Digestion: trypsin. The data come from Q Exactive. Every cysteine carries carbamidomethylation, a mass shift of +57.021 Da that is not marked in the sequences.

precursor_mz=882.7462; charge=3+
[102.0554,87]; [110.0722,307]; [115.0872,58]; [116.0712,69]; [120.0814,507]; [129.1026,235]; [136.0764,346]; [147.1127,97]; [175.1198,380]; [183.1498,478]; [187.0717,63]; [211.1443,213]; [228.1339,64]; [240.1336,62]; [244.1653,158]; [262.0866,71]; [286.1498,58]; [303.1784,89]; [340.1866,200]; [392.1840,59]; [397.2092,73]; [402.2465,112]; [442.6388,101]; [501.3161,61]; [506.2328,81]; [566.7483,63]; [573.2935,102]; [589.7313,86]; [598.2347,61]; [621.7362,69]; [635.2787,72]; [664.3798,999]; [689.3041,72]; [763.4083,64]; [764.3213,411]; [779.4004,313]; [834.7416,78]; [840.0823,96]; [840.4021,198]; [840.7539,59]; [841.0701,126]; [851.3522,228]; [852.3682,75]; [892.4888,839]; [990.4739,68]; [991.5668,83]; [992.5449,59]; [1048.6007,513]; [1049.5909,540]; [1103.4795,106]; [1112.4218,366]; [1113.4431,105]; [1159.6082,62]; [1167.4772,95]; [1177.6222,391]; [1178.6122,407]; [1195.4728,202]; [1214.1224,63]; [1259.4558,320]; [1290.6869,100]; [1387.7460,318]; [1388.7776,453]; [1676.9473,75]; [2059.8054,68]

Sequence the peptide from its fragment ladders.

Given a precursor m/z of 882.7462 and a charge of 3+, the neutral mass equals 2645.217 Da.

For the y series, read from the C-terminus and start from water plus a proton (19.018):
y1 175.1198: +156.1020 = R
y2 303.1784: +128.0586 = Q
y3 402.2465: +99.0681 = V
y4 501.3161: +99.0696 = V
y5 664.3798: +163.0637 = Y
y6 779.4004: +115.0206 = D
y7 892.4888: +113.0884 = L/I
y8 991.5668: +99.0780 = V
y10 1177.6222: +186.0554 = a mass that would fit A + D, or E + G
y11 1290.6869: +113.0647 = L/I
y12 1387.7460: +97.0591 = P
The last y ion falls 1258.48 short of MH+, which corresponds to a stretch that the mass alone does not identify

b ions in order from the N-terminus, measured from a proton (1.007):
b? 506.2328: +505.2255 = a stretch that the mass alone does not identify
b? 635.2787: +129.0459 = E
b? 764.3213: +129.0426 = E
b? 851.3522: +87.0309 = S
b? 1112.4218: +261.0696 = a mass that would fit C(+57.02) + T, or M(+15.99) + N
b? 1259.4558: +147.0340 = M(+15.99)

Reading, N- to C-terminus: [505.2255]EES[261.0696]M[+15.9949]PL[186.0554]VLDYVVQR (unresolved stretches are given as masses). Any L could be I.

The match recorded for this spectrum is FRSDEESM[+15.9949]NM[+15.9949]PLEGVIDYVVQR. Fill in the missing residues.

505.2255 = FRSD (calculated 505.228)
261.0696 = M[+15.9949]N (calculated 261.078)
186.0554 = EG (calculated 186.064)
The whole peptide comes to 2645.210 Da, against 2645.217 measured.

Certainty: 0.99
Annotated peaks:
- 102.0554: imm(E)
- 120.0814: imm(F)
- 136.0764: imm(Y)
- 175.1198: y1
- 183.1498: internal-PL-CO
- 187.0717: internal-EG
- 211.1443: internal-PL
- 228.1339: internal-VQ
- 262.0866: internal-M[+15.9949]N
- 286.1498: y2-NH3
- 303.1784: y2
- 340.1866: internal-PLE
- 392.1840: internal-IDY
- 397.2092: internal-PLEG
- 402.2465: y3
- 501.3161: y4
- 506.2328: b4
- 635.2787: b5
- 664.3798: y5
- 764.3213: b6
- 779.4004: y6
- 851.3522: b7
- 892.4888: y7
- 991.5668: y8
- 1112.4218: b9
- 1159.6082: y10-H2O
- 1177.6222: y10
- 1195.4728: b10-CH4SO
- 1259.4558: b10
- 1290.6869: y11
- 1387.7460: y12